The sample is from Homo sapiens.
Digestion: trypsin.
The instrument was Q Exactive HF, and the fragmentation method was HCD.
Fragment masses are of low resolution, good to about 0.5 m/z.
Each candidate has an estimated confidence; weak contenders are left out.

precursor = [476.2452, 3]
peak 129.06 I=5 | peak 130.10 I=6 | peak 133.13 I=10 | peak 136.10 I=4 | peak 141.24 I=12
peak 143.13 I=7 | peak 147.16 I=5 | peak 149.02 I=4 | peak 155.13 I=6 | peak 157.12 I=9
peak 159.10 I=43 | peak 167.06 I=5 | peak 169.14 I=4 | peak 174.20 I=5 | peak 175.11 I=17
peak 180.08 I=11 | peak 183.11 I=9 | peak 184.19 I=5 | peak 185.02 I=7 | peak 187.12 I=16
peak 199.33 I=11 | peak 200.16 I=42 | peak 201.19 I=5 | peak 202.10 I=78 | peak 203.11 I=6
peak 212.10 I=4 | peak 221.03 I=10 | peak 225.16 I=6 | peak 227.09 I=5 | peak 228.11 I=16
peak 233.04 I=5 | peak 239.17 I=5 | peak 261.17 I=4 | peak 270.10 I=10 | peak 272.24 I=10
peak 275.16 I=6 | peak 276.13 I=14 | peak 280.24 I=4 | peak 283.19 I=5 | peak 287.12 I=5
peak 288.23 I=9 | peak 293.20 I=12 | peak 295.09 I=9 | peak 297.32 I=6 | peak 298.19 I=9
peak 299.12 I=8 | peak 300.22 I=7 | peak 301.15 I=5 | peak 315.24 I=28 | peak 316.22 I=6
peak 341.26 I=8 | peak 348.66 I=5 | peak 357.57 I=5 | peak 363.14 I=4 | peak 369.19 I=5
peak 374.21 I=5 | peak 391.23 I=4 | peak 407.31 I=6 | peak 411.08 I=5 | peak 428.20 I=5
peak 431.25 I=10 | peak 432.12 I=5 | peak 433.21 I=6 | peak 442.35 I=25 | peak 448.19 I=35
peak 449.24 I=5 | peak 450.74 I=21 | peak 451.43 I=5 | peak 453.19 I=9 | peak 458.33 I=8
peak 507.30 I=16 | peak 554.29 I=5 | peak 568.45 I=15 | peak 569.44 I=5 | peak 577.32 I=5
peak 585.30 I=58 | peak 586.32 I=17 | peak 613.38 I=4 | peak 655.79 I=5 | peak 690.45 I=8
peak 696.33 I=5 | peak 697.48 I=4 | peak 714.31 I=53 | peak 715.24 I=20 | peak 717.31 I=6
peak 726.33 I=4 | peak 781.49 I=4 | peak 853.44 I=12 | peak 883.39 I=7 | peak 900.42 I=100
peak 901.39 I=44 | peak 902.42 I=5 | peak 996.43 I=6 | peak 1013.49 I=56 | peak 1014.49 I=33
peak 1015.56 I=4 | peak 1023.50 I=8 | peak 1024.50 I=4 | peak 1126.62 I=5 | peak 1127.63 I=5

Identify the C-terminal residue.
Arginine (R)

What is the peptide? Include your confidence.
VSNILWEHC[Carbamidomethyl]IR
Estimated confidence: almost certain, 99%

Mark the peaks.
{"y1+": 175.11, "y2+": 288.23, "y3+": 448.19, "y4+": 585.30, "y4++": 293.20, "y5+": 714.31, "y6+": 900.42, "y6++": 450.74, "y7+": 1013.49, "y7++": 507.30, "y8+": 1126.62, "b2+": 187.12, "y1-H2O+": 157.12, "y2-H2O+": 270.10, "y3-NH3+": 431.25, "b2-H2O+": 169.14, "immonium W": 159.10, "y3+ M+1": 449.24, "y4+ M+1": 586.32, "y5+ M+1": 715.24, "y6+ M+1": 901.39, "y7+ M+1": 1014.49, "y8+ M+1": 1127.63}

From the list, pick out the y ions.
y1, y2, y3, y4, y5, y6, y7 and y8.

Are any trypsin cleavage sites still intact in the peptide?
Missed sites: 0.

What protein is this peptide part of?
Syndetin (VPS50, Q96JG6), residues 843 to 853.